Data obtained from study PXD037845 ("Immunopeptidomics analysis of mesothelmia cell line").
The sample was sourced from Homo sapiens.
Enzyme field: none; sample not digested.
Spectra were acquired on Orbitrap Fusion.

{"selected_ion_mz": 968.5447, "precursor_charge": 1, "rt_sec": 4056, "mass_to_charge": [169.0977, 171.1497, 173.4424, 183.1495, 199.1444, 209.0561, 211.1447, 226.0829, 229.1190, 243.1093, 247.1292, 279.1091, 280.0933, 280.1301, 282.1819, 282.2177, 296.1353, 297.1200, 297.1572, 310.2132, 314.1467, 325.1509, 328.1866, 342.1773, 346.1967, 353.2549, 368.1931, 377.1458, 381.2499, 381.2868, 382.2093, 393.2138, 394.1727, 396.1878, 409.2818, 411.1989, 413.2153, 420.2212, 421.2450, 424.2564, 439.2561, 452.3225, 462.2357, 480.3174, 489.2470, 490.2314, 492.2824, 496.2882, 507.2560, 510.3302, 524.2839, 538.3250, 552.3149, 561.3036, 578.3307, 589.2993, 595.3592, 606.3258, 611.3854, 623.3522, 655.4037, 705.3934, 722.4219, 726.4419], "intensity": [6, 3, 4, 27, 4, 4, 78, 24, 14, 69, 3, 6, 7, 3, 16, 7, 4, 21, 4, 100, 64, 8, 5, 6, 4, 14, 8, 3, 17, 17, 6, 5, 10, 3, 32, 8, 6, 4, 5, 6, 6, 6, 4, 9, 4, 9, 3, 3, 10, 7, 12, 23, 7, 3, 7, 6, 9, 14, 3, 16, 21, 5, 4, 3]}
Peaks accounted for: [(229.1190, "y2-H2O"), (243.1093, "b2"), (247.1292, "y2"), (282.1819, "internal APL"), (297.1572, "internal QAP"), (310.2132, "internal PLV"), (314.1467, "b3"), (328.1866, "y3-H2O"), (346.1967, "y3"), (381.2499, "internal APLV"), (394.1727, "b4-NH3"), (409.2818, "internal PLVV"), (411.1989, "b4"), (496.2882, "a5"), (507.2560, "b5-NH3"), (524.2839, "b5"), (538.3250, "internal PLVVE"), (595.3592, "a6"), (606.3258, "b6-NH3"), (623.3522, "b6"), (655.4037, "y6"), (705.3934, "b7-NH3"), (722.4219, "b7"), (726.4419, "y7")]
Peptide call: NQAPLVVEV (near certain, 99%)
Modified residues: none
Chemical formula: C43H73N11O14
Calculated mass: 967.5338 Da
Matched intensity: 56%
Bonds covered: 6 of 8
Taxon: Homo sapiens
Precursor neutral mass: 967.537 Da